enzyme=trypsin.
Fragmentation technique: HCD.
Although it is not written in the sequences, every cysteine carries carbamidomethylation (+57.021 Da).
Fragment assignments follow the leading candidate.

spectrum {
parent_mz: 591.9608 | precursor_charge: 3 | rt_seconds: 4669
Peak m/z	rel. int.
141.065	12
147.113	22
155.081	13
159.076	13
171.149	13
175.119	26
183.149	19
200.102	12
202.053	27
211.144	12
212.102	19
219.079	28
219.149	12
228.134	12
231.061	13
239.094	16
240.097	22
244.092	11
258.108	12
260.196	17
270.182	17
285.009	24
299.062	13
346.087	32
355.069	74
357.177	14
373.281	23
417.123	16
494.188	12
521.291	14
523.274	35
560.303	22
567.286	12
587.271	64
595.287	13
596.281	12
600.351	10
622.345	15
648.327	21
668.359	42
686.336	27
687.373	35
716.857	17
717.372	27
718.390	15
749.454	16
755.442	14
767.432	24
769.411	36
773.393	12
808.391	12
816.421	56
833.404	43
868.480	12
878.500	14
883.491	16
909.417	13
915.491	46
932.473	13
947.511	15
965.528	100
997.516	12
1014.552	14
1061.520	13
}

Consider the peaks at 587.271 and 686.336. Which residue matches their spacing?
The separation is 99.065, consistent with valine (V) at residue mass 99.068.

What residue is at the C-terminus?
That is arginine (R).

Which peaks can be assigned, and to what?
{"y1": 175.119, "y5": 587.271, "y6": 686.336, "y7": 833.404, "y8": 932.473, "y9": 1061.520, "y10++": 595.287, "y14++": 808.391, "b2": 159.076, "y5-CH4SO": 523.274, "y7-CH4SO": 769.411, "y8-CH4SO": 868.480, "y9-CH4SO": 997.516, "b2-H2O": 141.065, "b3-H2O": 212.102, "b6-H2O": 567.286}

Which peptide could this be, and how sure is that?
GTAQQVQEVFVGM[Oxidation]AHR
Estimated confidence: 0.99

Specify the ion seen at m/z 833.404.
The annotation at m/z 833.404 is y7, which stands for the last 7 residues (FVGMAHR), charge 1+.